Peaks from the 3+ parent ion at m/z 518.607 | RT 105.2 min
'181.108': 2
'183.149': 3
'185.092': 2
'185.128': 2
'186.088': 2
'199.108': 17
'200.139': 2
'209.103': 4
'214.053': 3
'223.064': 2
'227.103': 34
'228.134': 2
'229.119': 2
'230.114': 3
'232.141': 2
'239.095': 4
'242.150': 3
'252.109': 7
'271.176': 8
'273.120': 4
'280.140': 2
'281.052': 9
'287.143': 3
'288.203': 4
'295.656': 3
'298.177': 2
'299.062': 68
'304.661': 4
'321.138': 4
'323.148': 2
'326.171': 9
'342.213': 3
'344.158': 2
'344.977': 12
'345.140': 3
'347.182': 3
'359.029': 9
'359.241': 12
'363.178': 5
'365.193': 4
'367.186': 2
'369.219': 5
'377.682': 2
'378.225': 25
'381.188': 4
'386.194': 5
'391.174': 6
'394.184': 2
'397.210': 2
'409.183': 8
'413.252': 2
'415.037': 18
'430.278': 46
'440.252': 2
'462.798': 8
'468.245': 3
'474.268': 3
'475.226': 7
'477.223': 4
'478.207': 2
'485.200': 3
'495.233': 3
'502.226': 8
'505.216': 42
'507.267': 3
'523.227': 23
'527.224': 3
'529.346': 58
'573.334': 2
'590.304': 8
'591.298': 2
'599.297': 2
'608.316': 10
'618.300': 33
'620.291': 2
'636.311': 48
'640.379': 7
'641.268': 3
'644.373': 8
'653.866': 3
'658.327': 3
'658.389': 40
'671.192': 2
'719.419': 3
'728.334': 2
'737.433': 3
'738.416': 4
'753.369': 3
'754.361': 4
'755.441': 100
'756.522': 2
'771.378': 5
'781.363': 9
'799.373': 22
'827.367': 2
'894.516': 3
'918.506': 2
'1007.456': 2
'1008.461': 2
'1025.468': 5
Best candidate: EAAHNLYPEVAALR [confident]
Elemental formula: C69H108N20O21 | Matched intensity: 70% | Bond coverage: 9 of 13 | Taxon: Chlorobaculum tepidum | Neutral mass: 1552.799 Da
What each peak is: 181.108 (int. AH-CO) | 185.128 (int. AL) | 199.108 (int. PE-CO) | 200.139 (int. NL-CO) | 209.103 (int. AH) | 227.103 (int. PE) | 228.134 (int. NL) | 229.119 (int. EV) | 242.150 (int. VAA) | 252.109 (int. HN) | 271.176 (y2-NH3) | 280.140 (int. AAH) | 288.203 (y2) | 323.148 (int. AHN) | 326.171 (int. PEV) | 342.213 (y3-NH3) | 359.241 (y3) | 365.193 (int. HNL) | 369.219 (y7-H2O 2+) | 378.225 (y7 2+) | 381.188 (a4) | 391.174 (b4-H2O) | 394.184 (int. AAHN) | 397.210 (int. PEVA) | 409.183 (b4) | 413.252 (y4-NH3) | 430.278 (y4) | 468.245 (int. PEVAA) | 495.233 (a5) | 505.216 (b5-H2O) | 523.227 (b5) | 529.346 (y5) | 608.316 (a6) | 618.300 (b6-H2O) | 636.311 (b6) | 640.379 (y6-H2O) | 658.389 (y6) | 737.433 (y7-H2O) | 738.416 (y7-NH3) | 755.441 (y7) | 771.378 (a7) | 781.363 (b7-H2O) | 799.373 (b7) | 918.506 (y8) | 1007.456 (b9-H2O) | 1008.461 (b9-H2O 13C) | 1025.468 (b9)
Looks chimeric with: TM[+15.9949]NANLHLAVLEGR (3+), giving 232.141 (y2) | 474.268 (y4) | 573.334 (y5) | 644.373 (y6) | 894.516 (y8)

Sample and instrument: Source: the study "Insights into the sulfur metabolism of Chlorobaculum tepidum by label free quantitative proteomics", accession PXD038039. This sample is of Chlorobaculum tepidum TLS origin. Conditions of this sample: material: whole cell lysate; time: 40 hours post incubation. Proteolysis: trypsin. The experiment used HCD for fragmentation.